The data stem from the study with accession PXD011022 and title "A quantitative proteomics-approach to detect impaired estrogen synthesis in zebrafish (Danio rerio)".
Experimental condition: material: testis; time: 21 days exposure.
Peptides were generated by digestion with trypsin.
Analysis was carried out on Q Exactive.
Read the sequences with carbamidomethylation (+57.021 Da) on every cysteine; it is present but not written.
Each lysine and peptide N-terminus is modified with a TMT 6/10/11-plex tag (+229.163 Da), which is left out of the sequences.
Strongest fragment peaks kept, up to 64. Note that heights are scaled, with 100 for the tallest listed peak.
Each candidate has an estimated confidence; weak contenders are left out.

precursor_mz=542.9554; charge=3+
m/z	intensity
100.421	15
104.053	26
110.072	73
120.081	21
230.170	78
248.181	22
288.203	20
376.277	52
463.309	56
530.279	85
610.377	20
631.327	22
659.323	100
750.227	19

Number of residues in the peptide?
10 residues in total.

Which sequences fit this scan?
NADELMNFSK (99%)

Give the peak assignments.
376.28 = y(1); 463.31 = y(2); 610.38 = y(3); 530.28 = b(3); 659.32 = b(4); 631.33 = a(4); 104.05 = imm(M); 120.08 = imm(F); 230.17 = whole tag

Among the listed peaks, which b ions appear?
b3 and b4.

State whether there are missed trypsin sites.
There are none.

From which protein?
T-complex protein 1 subunit theta isoform X1 (cct8, A0ACD6B7F7), residues 261 to 270.